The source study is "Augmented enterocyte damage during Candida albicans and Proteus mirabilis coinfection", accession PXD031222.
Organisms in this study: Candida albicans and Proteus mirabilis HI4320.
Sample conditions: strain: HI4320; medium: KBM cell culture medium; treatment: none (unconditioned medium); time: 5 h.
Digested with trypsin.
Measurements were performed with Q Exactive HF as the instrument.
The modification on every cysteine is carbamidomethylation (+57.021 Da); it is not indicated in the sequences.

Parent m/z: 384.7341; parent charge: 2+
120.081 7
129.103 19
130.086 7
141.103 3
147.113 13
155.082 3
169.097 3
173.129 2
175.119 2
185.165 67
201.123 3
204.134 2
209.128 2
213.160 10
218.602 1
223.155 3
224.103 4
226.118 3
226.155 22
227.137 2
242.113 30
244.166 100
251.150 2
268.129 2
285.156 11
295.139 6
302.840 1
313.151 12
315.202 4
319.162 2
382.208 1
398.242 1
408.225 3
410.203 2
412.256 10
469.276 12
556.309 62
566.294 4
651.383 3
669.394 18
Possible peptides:
#1 VLSGPAPK (confidence 0.99)
Modifications: none
Formula: C35H61N9O10
Mass error: -0.6 ppm
Backbone bonds with an ion: 7 of 7
Residues the ladder does not order: none
Annotation: [(129.103, "y1-18"), (130.086, "y1-17"), (141.103, "internal PA-28"), (147.113, "y1"), (155.082, "internal GP"), (169.097, "internal PA"), (173.129, "internal LS-28"), (185.165, "a2"), (201.123, "internal LS"), (213.160, "b2"), (224.103, "internal SGP-18"), (226.118, "internal GPA"), (226.155, "y2-18"), (227.137, "y2-17"), (242.113, "internal SGP"), (244.166, "y2"), (313.151, "internal SGPA"), (315.202, "y3"), (412.256, "y4"), (469.276, "y5"), (556.309, "y6"), (651.383, "y7-18"), (669.394, "y7")]